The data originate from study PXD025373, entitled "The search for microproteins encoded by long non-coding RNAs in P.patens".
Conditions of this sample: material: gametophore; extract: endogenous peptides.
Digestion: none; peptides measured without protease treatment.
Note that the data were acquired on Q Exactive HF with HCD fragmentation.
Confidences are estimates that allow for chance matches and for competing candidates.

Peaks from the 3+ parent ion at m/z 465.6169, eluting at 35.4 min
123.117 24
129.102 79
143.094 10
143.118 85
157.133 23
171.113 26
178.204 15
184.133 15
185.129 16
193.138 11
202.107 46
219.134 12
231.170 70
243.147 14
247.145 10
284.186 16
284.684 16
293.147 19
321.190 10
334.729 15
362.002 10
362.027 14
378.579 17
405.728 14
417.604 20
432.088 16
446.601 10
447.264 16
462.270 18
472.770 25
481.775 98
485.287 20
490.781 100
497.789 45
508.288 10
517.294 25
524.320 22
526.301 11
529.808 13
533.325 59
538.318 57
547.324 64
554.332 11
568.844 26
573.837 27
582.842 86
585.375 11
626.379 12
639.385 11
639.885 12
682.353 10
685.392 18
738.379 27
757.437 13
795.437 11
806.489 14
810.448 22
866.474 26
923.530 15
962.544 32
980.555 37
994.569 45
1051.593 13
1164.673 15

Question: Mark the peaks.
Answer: a_2 (143.12) | IA-CO internal (157.13) | b_2 (171.11) | IA internal (185.13) | y_2 (231.17) | b_10^2+ (447.26) | b_11-H2O^2+ (481.78) | b_11^2+ (490.78) | b_12-H2O^2+ (538.32) | b_12^2+ (547.32) | b_13-H2O^2+ (573.84) | b_13^2+ (582.84) | b_14^2+ (639.39) | b_14^2+ isotope (639.89) | b_9 (806.49) | b_11-H2O (962.54) | b_11 (980.56) | b_13 (1164.67)

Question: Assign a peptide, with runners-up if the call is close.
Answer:
* GIKKPPGGASSIALV (confidence 0.99)

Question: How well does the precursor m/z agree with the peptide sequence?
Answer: Expected m/z 465.6170; deviation -0.3 ppm.